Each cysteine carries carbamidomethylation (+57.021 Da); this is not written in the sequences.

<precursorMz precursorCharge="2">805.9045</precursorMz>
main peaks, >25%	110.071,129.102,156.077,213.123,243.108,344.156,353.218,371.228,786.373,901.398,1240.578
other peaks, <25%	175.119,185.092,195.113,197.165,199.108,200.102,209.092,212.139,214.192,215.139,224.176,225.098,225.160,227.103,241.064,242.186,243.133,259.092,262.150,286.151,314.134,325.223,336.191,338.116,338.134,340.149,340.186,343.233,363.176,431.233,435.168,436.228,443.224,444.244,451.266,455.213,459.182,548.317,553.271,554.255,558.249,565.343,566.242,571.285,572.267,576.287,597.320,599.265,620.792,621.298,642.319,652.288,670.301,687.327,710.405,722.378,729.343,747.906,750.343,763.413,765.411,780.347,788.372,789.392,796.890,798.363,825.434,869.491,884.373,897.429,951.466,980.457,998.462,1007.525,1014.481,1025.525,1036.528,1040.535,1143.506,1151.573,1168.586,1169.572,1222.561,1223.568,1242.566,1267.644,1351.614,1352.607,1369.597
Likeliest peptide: KIEPELDGSAQVTSH (99%)
Bond coverage: 13 of 14
From protein: Glucose-6-phosphate isomerase (GPI, P06744)
Protein positions: 524-538
Organism: Homo sapiens
Observed mass: 1609.794 Da
Peak assignments: imm. H = 110.07 | y1 = 156.08 | int(EP-CO) = 199.11 | int(AQ) = 200.10 | int(EP-H2O) = 209.09 | a2 = 214.19 | int(IE-CO) = 215.14 | b2-H2O = 224.18 | y2-H2O = 225.10 | b2-NH3 = 225.16 | int(EP) = 227.10 | b2 = 242.19 | y2 = 243.11 | int(IE) = 243.13 | int(IEP) = 340.19 | a3 = 343.23 | y3 = 344.16 | b3-H2O = 353.22 | b3 = 371.23 | y4 = 443.22 | int(PELD) = 455.21 | y5-H2O = 553.27 | y5-NH3 = 554.26 | y5 = 571.29 | y11²⁺ = 572.27 | b11-NH3²⁺ = 576.29 | b5 = 597.32 | int(PELDGS) = 599.27 | y12²⁺ = 620.79 | y12²⁺ M+1 = 621.30 | y6 = 642.32 | b6 = 710.41 | y7 = 729.34 | y8 = 786.37 | prec-H2O²⁺ = 796.89 | b7 = 825.43 | y9-NH3 = 884.37 | y9 = 901.40 | b9-H2O = 951.47 | y10 = 1014.48 | b10 = 1040.54 | b11 = 1168.59 | y12-H2O = 1222.56 | y12-H2O M+1 = 1223.57 | y12 = 1240.58 | b12 = 1267.64 | y13-H2O = 1351.61 | y13-NH3 = 1352.61

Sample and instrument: The sample is from Homo sapiens. Conditions of this sample: clinical group: histologically normal; time: adult; material: retina; extract: basic reversed-phase peptide fractionation; method: basic reversed-phase fractionation, LTQ Orbitrap Elite; fraction: 18. Peptides were fragmented with HCD.